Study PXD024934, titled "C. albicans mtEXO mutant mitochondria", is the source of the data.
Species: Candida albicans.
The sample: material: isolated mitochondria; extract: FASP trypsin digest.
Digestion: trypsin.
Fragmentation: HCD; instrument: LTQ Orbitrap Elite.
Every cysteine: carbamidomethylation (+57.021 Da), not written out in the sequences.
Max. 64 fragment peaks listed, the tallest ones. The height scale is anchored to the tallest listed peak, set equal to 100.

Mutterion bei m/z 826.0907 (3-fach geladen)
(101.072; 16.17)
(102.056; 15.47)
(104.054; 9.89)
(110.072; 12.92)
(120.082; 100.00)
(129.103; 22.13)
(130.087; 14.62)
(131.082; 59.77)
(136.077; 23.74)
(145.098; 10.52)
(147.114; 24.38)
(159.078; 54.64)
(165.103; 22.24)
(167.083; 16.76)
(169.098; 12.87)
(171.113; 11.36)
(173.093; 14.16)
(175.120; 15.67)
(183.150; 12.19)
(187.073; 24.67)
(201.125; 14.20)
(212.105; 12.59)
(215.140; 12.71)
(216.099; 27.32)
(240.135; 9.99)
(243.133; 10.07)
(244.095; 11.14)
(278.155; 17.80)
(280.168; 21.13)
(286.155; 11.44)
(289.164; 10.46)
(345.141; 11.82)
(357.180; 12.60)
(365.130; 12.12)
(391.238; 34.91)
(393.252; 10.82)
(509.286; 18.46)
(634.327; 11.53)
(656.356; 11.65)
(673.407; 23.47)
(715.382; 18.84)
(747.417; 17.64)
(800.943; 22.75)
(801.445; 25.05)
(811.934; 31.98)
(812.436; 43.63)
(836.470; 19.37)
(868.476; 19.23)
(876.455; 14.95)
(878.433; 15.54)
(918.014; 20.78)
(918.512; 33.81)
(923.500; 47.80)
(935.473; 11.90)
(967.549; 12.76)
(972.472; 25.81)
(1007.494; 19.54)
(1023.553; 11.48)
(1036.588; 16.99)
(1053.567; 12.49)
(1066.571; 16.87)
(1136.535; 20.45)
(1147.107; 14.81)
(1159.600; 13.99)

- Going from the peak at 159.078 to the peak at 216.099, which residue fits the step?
  The match is glycine (G): gap 57.021, residue mass 57.021.

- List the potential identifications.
  #1 SAGESTVRPIQTLEMELNEIMK (99%)

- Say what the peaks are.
  101.072 imm. Q; 102.056 imm. E; 104.054 imm. M; 129.103 y1-H2O; 130.087 y1-NH3; 131.082 a2; 147.114 y1; 159.078 b2; 216.099 b3; 278.155 y2; 345.141 b4; 357.180 internal ELN; 391.238 y3; 634.327 y5; 747.417 y6; 876.455 y7; 1007.494 y8; 1066.571 y18++; 1136.535 y9; 1159.600 y20++

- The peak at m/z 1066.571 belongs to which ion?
  m/z 1066.571 corresponds to y18++, i.e. the last 18 residues (STVRPIQTLEMELNEIMK), charge 2+.

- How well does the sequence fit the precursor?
  A theoretical m/z of 826.0856 puts the error at +6.2 ppm.

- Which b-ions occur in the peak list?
  b2, b3 and b4.

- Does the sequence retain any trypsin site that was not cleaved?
  The peptide contains none.